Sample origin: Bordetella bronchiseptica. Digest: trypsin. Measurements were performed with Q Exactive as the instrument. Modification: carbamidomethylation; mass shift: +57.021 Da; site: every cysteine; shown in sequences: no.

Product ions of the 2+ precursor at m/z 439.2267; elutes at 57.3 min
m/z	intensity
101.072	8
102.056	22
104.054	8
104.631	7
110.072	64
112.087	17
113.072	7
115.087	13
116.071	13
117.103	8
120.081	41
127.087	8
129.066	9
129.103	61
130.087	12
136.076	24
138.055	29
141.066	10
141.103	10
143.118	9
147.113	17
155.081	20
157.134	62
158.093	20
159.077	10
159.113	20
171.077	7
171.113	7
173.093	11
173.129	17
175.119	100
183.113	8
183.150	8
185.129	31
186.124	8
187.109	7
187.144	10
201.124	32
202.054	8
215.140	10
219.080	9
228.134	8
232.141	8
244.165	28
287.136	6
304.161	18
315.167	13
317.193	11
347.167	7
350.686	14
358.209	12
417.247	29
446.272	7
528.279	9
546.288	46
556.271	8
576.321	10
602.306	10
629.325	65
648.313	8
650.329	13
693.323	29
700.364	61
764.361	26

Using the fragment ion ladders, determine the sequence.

The neutral mass of the precursor (m/z 439.2267, 2+) is 876.439 Da.

Reading the y ions from the C-terminus, with water plus a proton (19.018) as the start:
y1 175.119: +156.101 = R
y2 304.161: +129.042 = E
y3 417.247: +113.086 = L/I
y4 546.288: +129.041 = E
y5 693.323: +147.035 = M(+15.99)
y6 764.361: +71.038 = A
From the last y ion up to MH+: 113.09 = L/I

Peptide matched to the spectrum: LAM(ox)ELER, computed mass 876.438 Da. The masses do not tell L from I, so that choice is not read from the ladders.

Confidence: 99%
Fragment ions: 175.119 y1, 304.161 y2, 417.247 y3, 546.288 y4, 693.323 y5, 347.167 y5(2+), 764.361 y6, 185.129 b2, 158.093 y1-NH3, 287.136 y2-NH3, 528.279 y4-H2O, 629.325 y5-CH4SO, 315.167 y5-CH4SO(2+), 700.364 y6-CH4SO, 157.134 a2, 102.056 immonium E, 104.054 immonium M, 112.087 immonium R-NH3